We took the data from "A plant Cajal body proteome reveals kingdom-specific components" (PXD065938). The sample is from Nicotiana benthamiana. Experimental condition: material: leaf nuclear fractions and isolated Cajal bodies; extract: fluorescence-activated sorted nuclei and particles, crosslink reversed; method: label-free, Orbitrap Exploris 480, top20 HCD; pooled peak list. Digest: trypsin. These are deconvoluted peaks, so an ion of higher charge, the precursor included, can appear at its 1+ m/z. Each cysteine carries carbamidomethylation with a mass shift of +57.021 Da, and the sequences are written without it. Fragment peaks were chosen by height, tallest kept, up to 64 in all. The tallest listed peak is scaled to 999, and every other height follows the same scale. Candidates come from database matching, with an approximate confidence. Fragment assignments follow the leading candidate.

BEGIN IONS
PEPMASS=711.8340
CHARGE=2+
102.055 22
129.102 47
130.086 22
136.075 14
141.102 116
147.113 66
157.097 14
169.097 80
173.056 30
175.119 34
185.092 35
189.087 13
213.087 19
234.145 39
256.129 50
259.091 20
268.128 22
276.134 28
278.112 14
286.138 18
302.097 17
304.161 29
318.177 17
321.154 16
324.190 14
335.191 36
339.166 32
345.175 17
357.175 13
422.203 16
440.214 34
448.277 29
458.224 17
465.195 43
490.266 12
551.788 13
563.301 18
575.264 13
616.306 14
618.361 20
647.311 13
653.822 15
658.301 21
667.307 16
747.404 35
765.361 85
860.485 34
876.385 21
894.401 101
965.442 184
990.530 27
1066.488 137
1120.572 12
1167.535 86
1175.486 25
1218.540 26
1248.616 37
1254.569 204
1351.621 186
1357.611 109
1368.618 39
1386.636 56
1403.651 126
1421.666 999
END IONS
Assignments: 147.113 -> y_1+; 234.145 -> y_2+; 335.191 -> y_3+; 448.277 -> y_4+; 563.301 -> y_5+; 765.361 -> y_7+; 894.401 -> y_8+; 965.442 -> y_9+; 1066.488 -> y_10+; 1167.535 -> y_11+; 1254.569 -> y_12+; 1351.621 -> y_13+; 169.097 -> b_2+; 256.129 -> b_3+; 357.175 -> b_4+; 458.224 -> b_5+; 658.301 -> b_7+; 129.102 -> y_1-H2O+; 130.086 -> y_1-NH3+; 876.385 -> y_8-H2O+; 575.264 -> y_11-H2O++; 667.307 -> y_13-H2O++; 339.166 -> b_4-H2O+; 440.214 -> b_5-H2O+; 141.102 -> a_2+; 157.097 -> PS-CO internal; 185.092 -> PS internal; 189.087 -> ST internal; 268.128 -> PST-H2O internal; 286.138 -> PST internal; 102.055 -> immonium E
Assignment: APSTTAESDDLTSK
Probability: 99%
Modifications: none
Formula: C57H95N15O27
Theoretical neutral mass: 1421.6522 Da
Precursor mass error: +0.9 ppm
Matched intensity: 48%
Cleavages seen: 12 of 13
Neutral mass: 1421.653 Da